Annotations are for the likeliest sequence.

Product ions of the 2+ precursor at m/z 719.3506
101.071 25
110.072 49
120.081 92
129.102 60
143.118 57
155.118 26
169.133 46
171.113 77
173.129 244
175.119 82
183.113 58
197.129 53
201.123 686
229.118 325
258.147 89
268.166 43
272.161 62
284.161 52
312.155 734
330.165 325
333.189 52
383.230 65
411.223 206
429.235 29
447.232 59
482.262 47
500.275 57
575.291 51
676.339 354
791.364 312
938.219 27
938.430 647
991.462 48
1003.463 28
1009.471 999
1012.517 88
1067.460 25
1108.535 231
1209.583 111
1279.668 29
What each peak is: y1 +R = 175.119, y3 +GT = 333.189, y4 +N = 447.232, y5 +Q = 575.291, y6 +T = 676.339, y7 +D = 791.364, y8 +F = 938.430, y9 +A = 1009.471, y10 +V = 1108.535, y11 +T = 1209.583, b2 +DL = 229.118, b3 +T = 330.165, b4 +V = 429.235, b5 +A = 500.275, b9 = 991.462, b3-18 = 312.155, b4-18 = 411.223, b5-18 = 482.262, a2 = 201.123, internal-VA-28 = 143.118, internal-VA = 171.113, internal-TVA = 272.161, Q immonium = 101.071, F immonium = 120.081
Ranked matches:
#1 DLTVAFDTQNGTR: 0.99
Modifications: none
Chemical formula: C60H96N18O23
Calculated mass: 1436.6896 Da
Mass error: -2.0 ppm
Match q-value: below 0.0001
Protein match: ABC transporter ATP-binding protein (MLI01_17740, A0A4Y4B7W5)
Protein positions: 13-25
Neutral mass: 1436.687 Da

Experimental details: Taxonomy: Microbacterium sp. The sample: strain: HG3. For digestion, trypsin was used. Mass spectrometer: Q Exactive HF.